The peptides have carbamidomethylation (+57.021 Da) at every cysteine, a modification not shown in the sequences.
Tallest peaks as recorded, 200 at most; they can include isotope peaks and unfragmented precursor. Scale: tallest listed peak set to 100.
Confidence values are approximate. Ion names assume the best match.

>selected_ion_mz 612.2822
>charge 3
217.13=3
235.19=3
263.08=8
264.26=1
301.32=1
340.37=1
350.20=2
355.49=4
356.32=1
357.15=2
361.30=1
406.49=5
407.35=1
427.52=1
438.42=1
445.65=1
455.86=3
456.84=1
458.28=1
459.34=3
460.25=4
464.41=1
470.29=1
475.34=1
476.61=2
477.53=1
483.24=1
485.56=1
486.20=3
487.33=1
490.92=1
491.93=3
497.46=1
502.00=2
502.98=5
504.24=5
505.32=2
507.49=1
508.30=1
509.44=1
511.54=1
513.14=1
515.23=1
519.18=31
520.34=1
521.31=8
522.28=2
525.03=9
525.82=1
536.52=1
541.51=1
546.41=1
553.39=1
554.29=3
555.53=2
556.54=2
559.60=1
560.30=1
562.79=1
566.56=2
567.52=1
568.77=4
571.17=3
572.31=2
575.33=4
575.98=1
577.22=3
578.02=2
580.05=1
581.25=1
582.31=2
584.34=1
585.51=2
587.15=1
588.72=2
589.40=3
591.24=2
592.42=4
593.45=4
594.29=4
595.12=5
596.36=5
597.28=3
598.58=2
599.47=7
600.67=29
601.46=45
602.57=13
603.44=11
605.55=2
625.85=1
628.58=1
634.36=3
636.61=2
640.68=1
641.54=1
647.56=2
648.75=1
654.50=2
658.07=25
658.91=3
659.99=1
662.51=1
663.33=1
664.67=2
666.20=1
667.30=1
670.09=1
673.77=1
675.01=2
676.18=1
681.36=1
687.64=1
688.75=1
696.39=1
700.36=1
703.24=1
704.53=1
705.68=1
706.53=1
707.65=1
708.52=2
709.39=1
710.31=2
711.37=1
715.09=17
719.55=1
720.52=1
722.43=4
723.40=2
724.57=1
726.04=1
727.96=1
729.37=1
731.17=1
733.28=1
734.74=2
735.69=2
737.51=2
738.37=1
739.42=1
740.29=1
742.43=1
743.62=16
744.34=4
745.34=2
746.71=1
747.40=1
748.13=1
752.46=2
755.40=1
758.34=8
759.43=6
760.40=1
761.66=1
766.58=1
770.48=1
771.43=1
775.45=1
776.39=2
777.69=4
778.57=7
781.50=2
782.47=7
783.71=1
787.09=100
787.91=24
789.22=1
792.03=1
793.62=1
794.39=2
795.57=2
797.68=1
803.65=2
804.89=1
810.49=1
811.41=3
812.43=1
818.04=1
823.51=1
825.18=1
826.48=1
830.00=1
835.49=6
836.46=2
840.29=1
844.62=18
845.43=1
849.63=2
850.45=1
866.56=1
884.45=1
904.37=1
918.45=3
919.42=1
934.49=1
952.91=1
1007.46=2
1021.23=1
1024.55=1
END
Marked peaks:
235.19 → a2+
263.08 → b2+
350.20 → b3+
455.86 → y9++
459.34 → y4+
519.18 → y15-H2O+++
525.03 → y15+++
596.36 → y5+
597.28 → y5+ isotope
601.46 → y11++
634.36 → b6+
658.07 → y12++
710.31 → y7+
711.37 → y7+ isotope
715.09 → y13++
743.62 → y14++
787.09 → y15++
811.41 → y8+
812.43 → y8+ isotope
844.62 → y16++
Best hit: FDSGNLCMVTGGHNLGR
Est. probability: 99%
Mods: only the fixed ones; Precursor error: -0.1 ppm; Matched intensity: 43%; Backbone bonds with an ion: 11 of 16; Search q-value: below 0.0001; Precursor neutral mass: 1833.825 Da; Order not shown by the fragments: C7-M8, N14-R17

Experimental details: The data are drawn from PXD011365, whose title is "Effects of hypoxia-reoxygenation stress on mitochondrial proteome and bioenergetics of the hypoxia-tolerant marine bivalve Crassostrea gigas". The sample was taken from Magallana gigas. Recorded for this sample: material: gill mitochondria; extract: phosphoprotein-enriched mitochondrial proteins. The protease used was trypsin. Fragment masses are of low resolution, good to about 0.5 m/z.